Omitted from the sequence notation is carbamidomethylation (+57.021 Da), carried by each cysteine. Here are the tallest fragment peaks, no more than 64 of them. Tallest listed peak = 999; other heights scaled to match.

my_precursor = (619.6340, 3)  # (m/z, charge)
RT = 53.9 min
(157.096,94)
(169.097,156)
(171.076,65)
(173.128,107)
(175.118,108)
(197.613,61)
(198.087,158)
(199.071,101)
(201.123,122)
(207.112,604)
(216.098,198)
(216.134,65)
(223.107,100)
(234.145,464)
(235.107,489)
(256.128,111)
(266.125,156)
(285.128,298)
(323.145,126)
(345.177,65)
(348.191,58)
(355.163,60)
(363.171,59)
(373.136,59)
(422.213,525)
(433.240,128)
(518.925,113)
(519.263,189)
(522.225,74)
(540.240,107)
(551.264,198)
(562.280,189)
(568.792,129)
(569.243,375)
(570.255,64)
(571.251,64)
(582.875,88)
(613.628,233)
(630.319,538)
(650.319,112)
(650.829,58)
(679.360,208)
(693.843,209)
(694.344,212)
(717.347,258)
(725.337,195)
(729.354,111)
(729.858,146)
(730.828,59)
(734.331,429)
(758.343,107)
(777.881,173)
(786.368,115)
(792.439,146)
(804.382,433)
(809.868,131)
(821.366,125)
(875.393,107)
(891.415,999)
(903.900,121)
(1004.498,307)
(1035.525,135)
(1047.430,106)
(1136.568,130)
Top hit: QSSPASYTNELKTSESK
ID confidence: 99%
Alternative assignments: n/a
Formula: C77H125N21O32; Precursor mass error: +0.1 ppm; Taxon: Mus musculus; Observed mass: 1855.880 Da; Order not shown by the fragments: Q1-S2, N9-E10, T13-E15, S16-K17
Ion assignments:
198.087	b2-H2O
199.071	b2-NH3
216.098	b2
216.134	y2-H2O
234.145	y2
256.128	SPA internal
345.177	y3-H2O
518.925	y14+++
519.263	y14+++ M+1
540.240	b6-H2O
551.264	y5
568.792	y10++
613.628	prec-H2O+++
650.319	y11++
679.360	y6
693.843	y12++
694.344	y12++ M+1
729.354	y13++
729.858	y13++ M+1
777.881	y14++
792.439	y7
1035.525	y9
1047.430	b10-H2O
1136.568	y10
Likely co-fragmented peptide: SFISSSPSSPSR (2+), giving y1 175.118, b2 235.107, b3 348.191, y6 630.319, y7 717.347, y8 804.382, y9 891.415, y10 1004.498

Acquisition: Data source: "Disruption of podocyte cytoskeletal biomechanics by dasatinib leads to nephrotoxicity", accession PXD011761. The biological material was derived from Mus musculus. The sample was digested using trypsin. These spectra were measured on Q Exactive.